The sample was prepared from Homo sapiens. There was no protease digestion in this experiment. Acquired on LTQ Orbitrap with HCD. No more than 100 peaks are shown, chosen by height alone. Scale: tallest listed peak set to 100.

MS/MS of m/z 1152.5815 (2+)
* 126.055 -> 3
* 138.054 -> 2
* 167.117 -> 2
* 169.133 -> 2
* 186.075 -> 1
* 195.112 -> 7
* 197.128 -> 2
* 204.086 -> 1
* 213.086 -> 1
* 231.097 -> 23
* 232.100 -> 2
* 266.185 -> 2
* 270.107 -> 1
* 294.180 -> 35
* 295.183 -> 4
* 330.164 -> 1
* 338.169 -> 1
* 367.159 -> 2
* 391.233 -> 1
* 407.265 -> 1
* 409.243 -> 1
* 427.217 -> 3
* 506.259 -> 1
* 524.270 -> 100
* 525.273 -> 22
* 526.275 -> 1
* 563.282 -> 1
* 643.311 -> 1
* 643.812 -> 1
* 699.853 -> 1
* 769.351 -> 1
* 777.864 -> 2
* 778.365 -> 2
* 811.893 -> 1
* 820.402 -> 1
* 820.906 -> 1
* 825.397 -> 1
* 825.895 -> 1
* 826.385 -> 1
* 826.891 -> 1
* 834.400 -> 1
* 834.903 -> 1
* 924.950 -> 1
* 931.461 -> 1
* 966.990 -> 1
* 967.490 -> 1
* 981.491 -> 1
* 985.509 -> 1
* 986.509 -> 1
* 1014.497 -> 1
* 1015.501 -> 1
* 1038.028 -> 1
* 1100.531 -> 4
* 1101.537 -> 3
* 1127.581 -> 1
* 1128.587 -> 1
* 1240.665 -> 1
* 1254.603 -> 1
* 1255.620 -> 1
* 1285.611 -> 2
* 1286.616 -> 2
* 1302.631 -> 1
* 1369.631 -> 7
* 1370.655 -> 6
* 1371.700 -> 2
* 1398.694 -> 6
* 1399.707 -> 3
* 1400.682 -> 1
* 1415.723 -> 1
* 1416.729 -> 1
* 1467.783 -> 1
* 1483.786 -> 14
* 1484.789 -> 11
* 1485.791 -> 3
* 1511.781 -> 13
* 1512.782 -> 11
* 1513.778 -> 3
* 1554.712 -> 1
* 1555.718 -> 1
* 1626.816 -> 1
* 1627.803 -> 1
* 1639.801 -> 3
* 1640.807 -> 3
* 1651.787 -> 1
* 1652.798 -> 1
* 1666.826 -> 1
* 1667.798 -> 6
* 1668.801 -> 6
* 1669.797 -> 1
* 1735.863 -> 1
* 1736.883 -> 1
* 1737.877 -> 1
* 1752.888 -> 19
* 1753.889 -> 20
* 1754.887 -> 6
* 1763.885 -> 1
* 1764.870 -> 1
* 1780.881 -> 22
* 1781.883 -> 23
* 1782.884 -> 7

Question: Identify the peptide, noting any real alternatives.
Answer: GPDPSSPAFRIEDANLIPPVPD [secure]

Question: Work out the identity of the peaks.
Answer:
PP-CO internal	167.117
PV-CO internal	169.133
PP internal	195.112
PV internal	197.128
y2-H2O+	213.086
y2+	231.097
y2+ M+1	232.100
b3+	270.107
PPV internal	294.180
PPV internal M+1	295.183
y3+	330.164
b4+	367.159
PPVP internal	391.233
IPPV internal	407.265
y4+	427.217
y5-H2O+	506.259
y5+	524.270
y5+ M+1	525.273
y5+ M+2	526.275
b11++	563.282
b15-NH3++	769.351
b15++	777.864
b15++ M+1	778.365
b16-H2O++	825.397
b16-NH3++	825.895
b16++	834.400
b16++ M+1	834.903
b12+	1254.603
b13+	1369.631
b15+	1554.712
b15+ M+1	1555.718
a16+	1639.801
a16+ M+1	1640.807
b16+	1667.798
b16+ M+1	1668.801
b16+ M+2	1669.797
a17+	1752.888
a17+ M+1	1753.889
a17+ M+2	1754.887
b17+	1780.881
b17+ M+1	1781.883
b17+ M+2	1782.884

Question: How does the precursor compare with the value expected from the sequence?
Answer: The calculated value is m/z 1152.5790, and the resulting error is +2.2 ppm.

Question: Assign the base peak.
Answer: That peak, m/z 524.270, is y5+: the last 5 residues (PPVPD), charge 1+.

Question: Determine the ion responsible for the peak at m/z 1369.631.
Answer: m/z 1369.631 is assigned as b13+, that is, the first 13 residues (GPDPSSPAFRIED), charge 1+.

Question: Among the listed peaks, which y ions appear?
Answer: y2, y3, y4 and y5.